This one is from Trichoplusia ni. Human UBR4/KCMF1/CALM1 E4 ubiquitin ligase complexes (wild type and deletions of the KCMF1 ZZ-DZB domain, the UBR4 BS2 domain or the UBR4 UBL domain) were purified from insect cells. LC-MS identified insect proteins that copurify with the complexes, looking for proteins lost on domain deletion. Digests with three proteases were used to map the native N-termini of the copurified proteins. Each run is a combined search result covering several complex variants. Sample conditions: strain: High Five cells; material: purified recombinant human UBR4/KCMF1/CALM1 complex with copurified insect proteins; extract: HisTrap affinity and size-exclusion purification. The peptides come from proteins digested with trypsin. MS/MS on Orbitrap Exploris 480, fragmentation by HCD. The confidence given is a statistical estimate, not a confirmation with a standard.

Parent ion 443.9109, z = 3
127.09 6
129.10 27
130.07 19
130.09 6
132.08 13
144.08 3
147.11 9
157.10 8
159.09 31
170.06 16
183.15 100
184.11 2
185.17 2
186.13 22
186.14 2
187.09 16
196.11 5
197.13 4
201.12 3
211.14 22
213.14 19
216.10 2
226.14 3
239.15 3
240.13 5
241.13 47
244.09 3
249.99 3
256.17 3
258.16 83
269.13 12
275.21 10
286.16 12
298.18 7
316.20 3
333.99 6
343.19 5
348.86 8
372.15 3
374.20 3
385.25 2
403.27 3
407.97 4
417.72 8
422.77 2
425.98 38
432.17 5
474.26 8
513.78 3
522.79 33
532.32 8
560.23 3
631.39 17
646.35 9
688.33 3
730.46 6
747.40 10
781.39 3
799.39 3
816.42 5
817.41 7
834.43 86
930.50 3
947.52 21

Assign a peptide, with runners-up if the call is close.
WVPISTNEQKK
Conf.: almost certain, 99%

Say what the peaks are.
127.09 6 n/a
129.10 27 y1-H2O
130.07 19 n/a
130.09 6 y1-NH3
132.08 13 n/a
144.08 3 n/a
147.11 9 y1
157.10 8 n/a
159.09 31 imm(W)
170.06 16 n/a
183.15 100 int PI-CO
184.11 2 n/a
185.17 2 n/a
186.13 22 n/a
186.14 2 n/a
187.09 16 n/a
196.11 5 n/a
197.13 4 int VP
201.12 3 int IS
211.14 22 int PI
213.14 19 n/a
216.10 2 int TN
226.14 3 n/a
239.15 3 n/a
240.13 5 n/a
241.13 47 n/a
244.09 3 int NE
249.99 3 n/a
256.17 3 n/a
258.16 83 a2
269.13 12 n/a
275.21 10 y2
286.16 12 b2
298.18 7 int PIS
316.20 3 n/a
333.99 6 n/a
343.19 5 n/a
348.86 8 y9+++
372.15 3 int NEQ
374.20 3 y6++
385.25 2 y3-H2O
403.27 3 y3
407.97 4 n/a
417.72 8 y7++
422.77 2 n/a
425.98 38 n/a
432.17 5 int STNE
474.26 8 y8++
513.78 3 y9-H2O++
522.79 33 y9++
532.32 8 n/a
560.23 3 n/a
631.39 17 n/a
646.35 9 y5
688.33 3 n/a
730.46 6 n/a
747.40 10 y6
781.39 3 b7-NH3
799.39 3 n/a
816.42 5 y7-H2O
817.41 7 y7-NH3
834.43 86 y7
930.50 3 n/a
947.52 21 y8